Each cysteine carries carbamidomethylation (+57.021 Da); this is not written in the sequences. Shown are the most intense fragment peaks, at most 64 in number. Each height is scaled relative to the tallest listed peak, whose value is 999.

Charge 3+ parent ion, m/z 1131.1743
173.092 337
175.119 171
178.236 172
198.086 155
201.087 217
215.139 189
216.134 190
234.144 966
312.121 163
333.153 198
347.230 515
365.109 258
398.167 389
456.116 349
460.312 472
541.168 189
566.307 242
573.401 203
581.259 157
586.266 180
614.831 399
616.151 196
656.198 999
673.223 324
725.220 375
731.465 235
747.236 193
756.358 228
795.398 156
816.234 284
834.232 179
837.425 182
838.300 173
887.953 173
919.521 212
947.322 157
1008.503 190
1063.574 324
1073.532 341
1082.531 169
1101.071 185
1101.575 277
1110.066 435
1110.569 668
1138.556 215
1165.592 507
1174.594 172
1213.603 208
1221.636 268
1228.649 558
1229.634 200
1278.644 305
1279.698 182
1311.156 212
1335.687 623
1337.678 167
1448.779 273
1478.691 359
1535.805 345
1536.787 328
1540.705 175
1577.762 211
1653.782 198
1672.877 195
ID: EAES(ph)CDCLQGFQLTHSLGGGTGSGMGTLLISK (more likely than not, 75%); or EAESCDCLQGFQLT(ph)HSLGGGTGSGMGTLLISK (less likely, 20%)
The site of the modification is ambiguous.
Precursor neutral mass: 3390.501 Da
Marked peaks, assuming the first:
173.092 337 a(2)+
175.119 171 none
178.236 172 none
198.086 155 none
201.087 217 b(2)+
215.139 189 none
216.134 190 y(2)-H2O+
234.144 966 y(2)+
312.121 163 b(3)-H2O+
333.153 198 QGF internal
347.230 515 y(3)+
365.109 258 none
398.167 389 none
456.116 349 none
460.312 472 y(4)+
541.168 189 none
566.307 242 none
573.401 203 y(5)+
581.259 157 none
586.266 180 none
614.831 399 none
616.151 196 none
656.198 999 none
673.223 324 none
725.220 375 none
731.465 235 y(7)+
747.236 193 none
756.358 228 none
795.398 156 none
816.234 284 none
834.232 179 b(7)-H3PO4+
837.425 182 none
838.300 173 none
887.953 173 none
919.521 212 y(9)+
947.322 157 b(8)-H3PO4+
1008.503 190 none
1063.574 324 y(11)+
1073.532 341 none
1082.531 169 none
1101.071 185 y(23)-H2O++
1101.575 277 y(23)-NH3++
1110.066 435 y(23)++
1110.569 668 y(23)++ isotope
1138.556 215 none
1165.592 507 y(24)-NH3++
1174.594 172 none
1213.603 208 none
1221.636 268 y(13)+
1228.649 558 none
1229.634 200 none
1278.644 305 none
1279.698 182 none
1311.156 212 none
1335.687 623 y(15)+
1337.678 167 none
1448.779 273 y(16)+
1478.691 359 none
1535.805 345 y(17)+
1536.787 328 none
1540.705 175 none
1577.762 211 none
1653.782 198 none
1672.877 195 y(18)+

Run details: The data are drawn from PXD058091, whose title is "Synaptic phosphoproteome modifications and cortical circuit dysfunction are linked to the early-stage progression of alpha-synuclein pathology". Biological source: Mus musculus. Experimental condition: strain: C57; material: sensorimotor cortex homogenate; treatment: alpha-synuclein preformed fibrils; time: 3 months post-injection; extract: phosphopeptide enrichment (PolyMAC). Enzyme used for proteolysis: trypsin. Run on Orbitrap Fusion Lumos, fragmented with HCD.